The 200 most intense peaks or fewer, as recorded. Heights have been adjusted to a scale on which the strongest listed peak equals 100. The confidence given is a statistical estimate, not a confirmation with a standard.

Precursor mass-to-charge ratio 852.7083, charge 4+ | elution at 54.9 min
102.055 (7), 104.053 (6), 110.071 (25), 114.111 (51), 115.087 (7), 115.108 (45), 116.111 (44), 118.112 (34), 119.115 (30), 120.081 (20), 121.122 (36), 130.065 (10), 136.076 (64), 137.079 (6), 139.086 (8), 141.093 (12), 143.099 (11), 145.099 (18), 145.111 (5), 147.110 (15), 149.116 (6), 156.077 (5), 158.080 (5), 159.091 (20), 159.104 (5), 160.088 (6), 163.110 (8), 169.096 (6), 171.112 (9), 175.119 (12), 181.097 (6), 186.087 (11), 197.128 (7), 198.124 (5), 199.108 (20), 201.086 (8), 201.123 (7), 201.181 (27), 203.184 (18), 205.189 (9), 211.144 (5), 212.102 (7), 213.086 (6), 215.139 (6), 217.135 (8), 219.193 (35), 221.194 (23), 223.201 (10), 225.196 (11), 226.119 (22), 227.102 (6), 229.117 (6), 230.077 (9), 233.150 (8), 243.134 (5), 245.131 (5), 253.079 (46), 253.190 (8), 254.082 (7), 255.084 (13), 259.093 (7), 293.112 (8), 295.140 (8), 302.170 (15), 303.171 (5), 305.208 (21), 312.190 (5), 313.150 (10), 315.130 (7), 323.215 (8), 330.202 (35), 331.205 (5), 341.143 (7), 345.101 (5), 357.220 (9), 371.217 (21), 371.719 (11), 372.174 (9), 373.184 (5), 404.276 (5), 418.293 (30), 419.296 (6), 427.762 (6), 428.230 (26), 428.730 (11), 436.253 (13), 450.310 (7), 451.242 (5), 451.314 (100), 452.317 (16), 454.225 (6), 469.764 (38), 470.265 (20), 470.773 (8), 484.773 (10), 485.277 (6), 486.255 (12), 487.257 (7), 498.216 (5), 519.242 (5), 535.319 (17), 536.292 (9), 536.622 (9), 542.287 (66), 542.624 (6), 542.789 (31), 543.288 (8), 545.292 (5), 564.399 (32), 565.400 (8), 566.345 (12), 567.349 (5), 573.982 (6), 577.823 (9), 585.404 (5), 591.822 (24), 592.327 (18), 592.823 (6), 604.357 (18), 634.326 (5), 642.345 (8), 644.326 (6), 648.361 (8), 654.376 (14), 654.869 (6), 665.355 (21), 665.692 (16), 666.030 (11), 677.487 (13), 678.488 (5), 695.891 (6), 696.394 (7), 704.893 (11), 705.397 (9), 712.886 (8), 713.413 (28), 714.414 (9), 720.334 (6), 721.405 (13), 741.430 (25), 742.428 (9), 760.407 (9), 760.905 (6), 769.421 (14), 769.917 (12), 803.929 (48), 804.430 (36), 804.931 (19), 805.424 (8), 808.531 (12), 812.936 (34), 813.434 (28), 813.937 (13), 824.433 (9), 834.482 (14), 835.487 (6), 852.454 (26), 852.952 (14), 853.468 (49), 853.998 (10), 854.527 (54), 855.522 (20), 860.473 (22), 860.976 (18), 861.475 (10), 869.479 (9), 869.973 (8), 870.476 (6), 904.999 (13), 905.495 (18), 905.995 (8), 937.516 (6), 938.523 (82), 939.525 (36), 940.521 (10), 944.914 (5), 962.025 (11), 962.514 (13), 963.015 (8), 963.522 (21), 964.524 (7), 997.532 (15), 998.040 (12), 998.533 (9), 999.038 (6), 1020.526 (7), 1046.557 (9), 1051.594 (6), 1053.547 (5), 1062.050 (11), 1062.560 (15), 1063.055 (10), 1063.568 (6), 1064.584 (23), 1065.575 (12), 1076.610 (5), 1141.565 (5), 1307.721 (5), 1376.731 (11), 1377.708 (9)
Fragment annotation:
y1 +K[iTRAQ8plex]	451.31
y2 +D	566.35
y3 +F	713.41
y5 +PQ	938.52
y5++	469.76
y6 +L	1051.59
b1 +[iTRAQ8plex]-I	418.29
b3 +WH	741.43
b3++	371.22
b4 +I	854.53
b4++	427.76
b9	1307.72
b9++	654.38
b10++ +T	704.89
b11++ +E	769.42
b12++ +S	812.94
b13++ +L	869.48
b14++ +A	905.00
b15++ +N	962.03
b16++ +A	997.53
b17++ +E	1062.05
y3-NH3	696.39
y4-NH3	824.43
b10-H2O++	695.89
b11-H2O++	760.41
b12-H2O++	803.93
b13-H2O++	860.47
b17-NH3++	1053.55
GL internal	171.11
AN internal	186.09
LT-H2O internal	197.13
PQ-CO internal	198.12
PE-CO internal	199.11
AE internal	201.09
SL internal	201.12
IP internal	211.14
LT internal	215.14
PQ internal	226.12
PE internal	227.10
EY internal	293.11
NAE internal	315.13
PEGG internal	341.14
PQF internal	373.18
PEGGL internal	454.23
imm(E)	102.06
imm(H)	110.07
imm(Y)	136.08
imm(W)	159.09
tag reporter	114.11
tag reporter	115.11
tag reporter	116.11
tag reporter	118.11
tag reporter	119.12
tag reporter	121.12
imm(Y) 13C	137.08
b3++ 13C	371.72
b1 13C	419.30
y1 13C	452.32
y5++ 13C	470.27
y2 13C	567.35
b10++ 13C	705.40
y3 13C	714.41
b3 13C	742.43
b11-H2O++ 13C	760.91
b11++ 13C	769.92
b12-H2O++ 13C	804.43
b12-H2O++ 13C2	804.93
b12++ 13C	813.43
b12++ 13C2	813.94
b13-H2O++ 13C	860.98
b13-H2O++ 13C2	861.48
b13++ 13C	869.97
b13++ 13C2	870.48
b14++ 13C	905.50
b14++ 13C2	906.00
y5 13C	939.53
y5 13C2	940.52
b16++ 13C	998.04
b16++ 13C2	998.53
b16++ 13C3	999.04
b17++ 13C	1062.56
b17++ 13C2	1063.06
Sequence: [iTRAQ8plex]-IWHIPEGGLTESLANAEYALPQFDK[iTRAQ8plex]
How sure: 0.99
PTMs: an iTRAQ 8-plex tag on the N-terminus and an iTRAQ 8-plex tag on K25
Intensity explained: 52%
Stretches of unproven order: W2-H3, P5-L9, Y18-A19, P21-Q22

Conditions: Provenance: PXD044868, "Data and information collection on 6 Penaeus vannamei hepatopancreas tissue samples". Organism: Penaeus vannamei. Recorded for this sample: material: hepatopancreas; treatment: white spot syndrome virus infection; time: 12 h post infection. For digestion, trypsin was used. Spectrometer: Q Exactive HF.